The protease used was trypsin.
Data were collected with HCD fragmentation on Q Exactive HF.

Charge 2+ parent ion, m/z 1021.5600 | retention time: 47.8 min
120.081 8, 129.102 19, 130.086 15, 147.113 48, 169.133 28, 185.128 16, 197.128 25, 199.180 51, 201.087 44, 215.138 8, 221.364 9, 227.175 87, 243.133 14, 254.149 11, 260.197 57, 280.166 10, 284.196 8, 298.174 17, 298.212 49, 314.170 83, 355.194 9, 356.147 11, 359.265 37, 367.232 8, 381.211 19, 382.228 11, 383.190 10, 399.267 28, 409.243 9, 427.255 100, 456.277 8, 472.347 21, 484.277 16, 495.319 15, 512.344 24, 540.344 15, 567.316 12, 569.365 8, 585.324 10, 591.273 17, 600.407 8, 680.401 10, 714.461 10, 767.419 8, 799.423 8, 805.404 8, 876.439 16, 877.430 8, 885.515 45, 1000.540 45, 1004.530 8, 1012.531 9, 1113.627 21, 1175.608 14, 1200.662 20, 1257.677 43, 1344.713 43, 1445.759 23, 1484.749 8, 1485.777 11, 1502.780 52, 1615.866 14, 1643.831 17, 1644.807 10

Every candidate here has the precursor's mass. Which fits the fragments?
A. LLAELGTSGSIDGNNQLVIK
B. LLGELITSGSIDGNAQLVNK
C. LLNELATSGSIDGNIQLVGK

LLAELGTSGSIDGNNQLVIK (A).

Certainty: secure
Peaks accounted for: 147.113 = y1, 260.197 = y2, 359.265 = y3, 472.347 = y4, 600.407 = y5, 885.515 = y8, 1000.540 = y9, 1113.627 = y10, 1200.662 = y11, 1257.677 = y12, 1344.713 = y13, 1445.759 = y14, 1502.780 = y15, 1615.866 = y16, 227.175 = b2, 298.212 = b3, 427.255 = b4, 540.344 = b5, 129.102 = y1-H2O, 130.086 = y1-NH3, 799.423 = y16-H2O++, 409.243 = b4-H2O, 680.401 = b7-H2O, 199.180 = a2, 512.344 = a5, 185.128 = int. LA, 201.087 = int. AE, 215.138 = int. EL-CO, 243.133 = int. EL, 314.170 = int. LAE